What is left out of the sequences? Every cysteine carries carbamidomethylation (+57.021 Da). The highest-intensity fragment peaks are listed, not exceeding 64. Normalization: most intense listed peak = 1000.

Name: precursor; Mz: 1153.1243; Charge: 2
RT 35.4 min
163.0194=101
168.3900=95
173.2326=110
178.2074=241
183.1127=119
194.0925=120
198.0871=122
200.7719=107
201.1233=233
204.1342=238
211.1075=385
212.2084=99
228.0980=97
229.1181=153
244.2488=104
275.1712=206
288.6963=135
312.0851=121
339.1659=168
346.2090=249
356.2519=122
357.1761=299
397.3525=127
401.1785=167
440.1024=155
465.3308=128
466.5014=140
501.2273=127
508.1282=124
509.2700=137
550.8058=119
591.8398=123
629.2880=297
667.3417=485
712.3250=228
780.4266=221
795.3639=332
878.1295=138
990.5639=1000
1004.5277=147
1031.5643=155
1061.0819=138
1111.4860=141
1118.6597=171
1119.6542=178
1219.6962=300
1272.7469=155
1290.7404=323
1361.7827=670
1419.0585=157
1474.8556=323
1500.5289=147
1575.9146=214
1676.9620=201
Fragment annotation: {"y2": 204.13, "y3": 275.17, "y4": 346.21, "y5": 509.27, "y7": 667.34, "y8": 780.43, "y10": 990.56, "y11": 1118.66, "y12": 1219.70, "y13": 1290.74, "y14": 1361.78, "y15": 1474.86, "y16": 1575.91, "y17": 1676.96, "b2": 229.12, "b3": 357.18, "b5": 501.23, "b6": 629.29, "y13-H2O": 1272.75, "b2-H2O": 211.11, "b3-H2O": 339.17, "b7-H2O": 712.33, "a2": 201.12, "QSGQ internal": 401.18, "y11 13C": 1119.65}
Top hit: (ac)-SVQSGQTTIAATKPIIGTYAAGK
Confidence: 90%
Mods: acetylation on the N-terminus; Formula: C101H169N27O34; Theoretical neutral mass: 2304.2325 Da; Precursor error: +0.7 ppm; Protein's organism: Flavobacterium johnsoniae; Order taken from the database: S1-V2, S4-G5, P14-I15, G17-T18, G22-K23

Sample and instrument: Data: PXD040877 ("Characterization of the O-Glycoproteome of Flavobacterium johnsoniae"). The analysed material came from Flavobacterium johnsoniae UW101. The sample: strain: UW101; extract: SDS-PAGE gel bands, trypsin digest. The proteins underwent trypsin digestion. Run on Orbitrap Fusion Lumos.